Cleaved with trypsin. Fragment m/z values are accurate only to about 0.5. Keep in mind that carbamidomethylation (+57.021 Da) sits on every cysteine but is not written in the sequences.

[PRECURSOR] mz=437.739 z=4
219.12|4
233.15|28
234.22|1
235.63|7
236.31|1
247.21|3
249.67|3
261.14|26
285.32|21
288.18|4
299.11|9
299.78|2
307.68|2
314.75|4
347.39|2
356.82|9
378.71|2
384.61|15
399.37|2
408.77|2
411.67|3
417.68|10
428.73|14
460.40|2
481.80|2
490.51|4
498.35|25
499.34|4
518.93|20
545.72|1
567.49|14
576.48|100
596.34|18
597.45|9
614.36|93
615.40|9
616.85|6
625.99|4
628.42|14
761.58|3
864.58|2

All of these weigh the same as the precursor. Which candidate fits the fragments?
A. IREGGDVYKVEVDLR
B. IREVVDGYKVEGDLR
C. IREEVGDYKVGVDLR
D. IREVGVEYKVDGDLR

B

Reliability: very high, 99%
Interpreted peaks: 249.67 -> b4^2+; 288.18 -> y2; 299.11 -> b5^2+; 356.82 -> b6^2+; 408.77 -> y7^2+; 417.68 -> y11^3+; 460.40 -> y4; 490.51 -> y8^2+; 498.35 -> b4; 499.34 -> b4 13C; 518.93 -> y9^2+; 567.49 -> y10-H2O^2+; 576.48 -> y10^2+; 616.85 -> y11-H2O^2+; 625.99 -> y11^2+